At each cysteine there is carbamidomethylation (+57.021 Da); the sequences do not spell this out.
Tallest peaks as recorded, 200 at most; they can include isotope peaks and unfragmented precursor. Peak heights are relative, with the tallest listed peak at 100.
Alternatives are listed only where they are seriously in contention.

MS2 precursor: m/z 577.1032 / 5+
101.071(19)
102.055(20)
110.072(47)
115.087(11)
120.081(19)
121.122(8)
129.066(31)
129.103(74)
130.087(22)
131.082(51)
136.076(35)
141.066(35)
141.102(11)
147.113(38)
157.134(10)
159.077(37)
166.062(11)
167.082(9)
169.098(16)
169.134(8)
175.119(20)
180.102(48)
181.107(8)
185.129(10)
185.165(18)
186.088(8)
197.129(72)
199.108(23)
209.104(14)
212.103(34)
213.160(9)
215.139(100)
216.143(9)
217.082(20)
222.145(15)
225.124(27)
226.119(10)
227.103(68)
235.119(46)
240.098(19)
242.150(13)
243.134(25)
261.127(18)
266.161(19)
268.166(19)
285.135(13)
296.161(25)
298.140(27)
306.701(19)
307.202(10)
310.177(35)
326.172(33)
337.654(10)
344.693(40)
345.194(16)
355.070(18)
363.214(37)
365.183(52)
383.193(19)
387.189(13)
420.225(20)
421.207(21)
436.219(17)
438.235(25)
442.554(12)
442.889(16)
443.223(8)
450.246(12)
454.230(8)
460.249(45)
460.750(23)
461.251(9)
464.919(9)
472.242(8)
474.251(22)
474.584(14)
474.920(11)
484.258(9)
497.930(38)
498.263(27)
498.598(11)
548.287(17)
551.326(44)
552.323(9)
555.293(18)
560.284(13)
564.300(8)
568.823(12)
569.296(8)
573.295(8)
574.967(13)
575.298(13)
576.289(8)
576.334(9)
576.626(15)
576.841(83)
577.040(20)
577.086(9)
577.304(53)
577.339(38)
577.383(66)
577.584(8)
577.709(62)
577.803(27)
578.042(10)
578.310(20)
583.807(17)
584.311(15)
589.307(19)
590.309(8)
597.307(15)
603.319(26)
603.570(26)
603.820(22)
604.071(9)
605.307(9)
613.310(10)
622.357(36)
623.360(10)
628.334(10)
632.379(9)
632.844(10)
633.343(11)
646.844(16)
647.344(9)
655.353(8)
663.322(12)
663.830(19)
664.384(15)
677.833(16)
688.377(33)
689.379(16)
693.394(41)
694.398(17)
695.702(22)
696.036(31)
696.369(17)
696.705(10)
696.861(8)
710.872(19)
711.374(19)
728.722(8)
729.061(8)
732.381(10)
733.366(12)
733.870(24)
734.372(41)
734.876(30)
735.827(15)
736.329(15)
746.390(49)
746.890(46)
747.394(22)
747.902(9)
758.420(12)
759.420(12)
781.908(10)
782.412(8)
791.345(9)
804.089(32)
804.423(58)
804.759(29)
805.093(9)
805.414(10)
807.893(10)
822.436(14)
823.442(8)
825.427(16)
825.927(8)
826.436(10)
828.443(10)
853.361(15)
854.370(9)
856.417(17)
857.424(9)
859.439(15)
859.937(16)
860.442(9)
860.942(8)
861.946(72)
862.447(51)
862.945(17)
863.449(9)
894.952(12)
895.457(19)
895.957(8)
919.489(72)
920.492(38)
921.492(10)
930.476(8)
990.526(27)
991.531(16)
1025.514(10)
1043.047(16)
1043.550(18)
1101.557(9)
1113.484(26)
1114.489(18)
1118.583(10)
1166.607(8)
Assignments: 147.11 y1 +K | 310.18 y2 +Y | 438.24 y3 +Q | 622.36 y5 +AL | 693.39 y6 +A | 822.44 y7 +E | 919.49 y8 +P | 460.25 y8^2 | 990.53 y9 +A | 1118.58 y10 +Q | 861.95 y16^2 | 574.97 y16^3 | 1043.05 y19^2 +PHK | 695.70 y19^3 | 728.72 y20^3 +V | 804.09 y22^3 +PE | 243.13 b2 +EL | 472.24 b5 +ASA | 569.30 b6 +P | 129.10 y1-18 | 130.09 y1-17 | 420.23 y3-18 | 421.21 y3-17 | 804.42 y7-18 | 805.41 y7-17 | 1101.56 y10-17 | 225.12 b2-18 | 296.16 b3-18 | 383.19 b4-18 | 454.23 b5-18 | 655.35 b13-18^2 | 102.06 a1 | 215.14 a2 | 268.17 internal PAV | 298.14 internal APE | 326.17 internal PEV | 363.21 internal PHK | 560.28 internal PEVPH | 605.31 internal PAVEAH | 688.38 internal PEVPHK | 101.07 Imm-Q | 110.07 Imm-H | 136.08 Imm-Y | 216.14 a2+i | 460.75 y8^2+i | 461.25 y8^2+2i | 575.30 y16^3+i | 623.36 y5+i | 689.38 internal PEVPHK+i | 694.40 y6+i | 696.04 y19^3+i | 696.37 y19^3+2i | 696.71 y19^3+3i | 729.06 y20^3+i | 823.44 y7+i | 862.45 y16^2+i | 862.95 y16^2+2i | 863.45 y16^2+3i | 920.49 y8+i | 921.49 y8+2i | 991.53 y9+i | 1043.55 y19^2+i
First choice: ELASAPEVPHKPAVEAHQAPEAALQYK
Estimated confidence: 99%
Elemental formula: C129H201N35O40 | Monoisotopic mass: 2880.4770 Da | Precursor error: +0.9 ppm | Matched intensity: 37% | Bonds covered: 15 of 26 | Source protein: Harmonin-binding protein USHBP1 (USHBP1, Q8N6Y0) | Position in protein: 80-106 | Order not shown by the fragments: E1-L2, A3-A5, P9-K11, P12-H17, A23-L24

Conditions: Derived from Homo sapiens. Sample details: material: kidney tissue; method: LC-MS/MS, Q Exactive HF. Proteolysis: trypsin. The fragmentation method was HCD.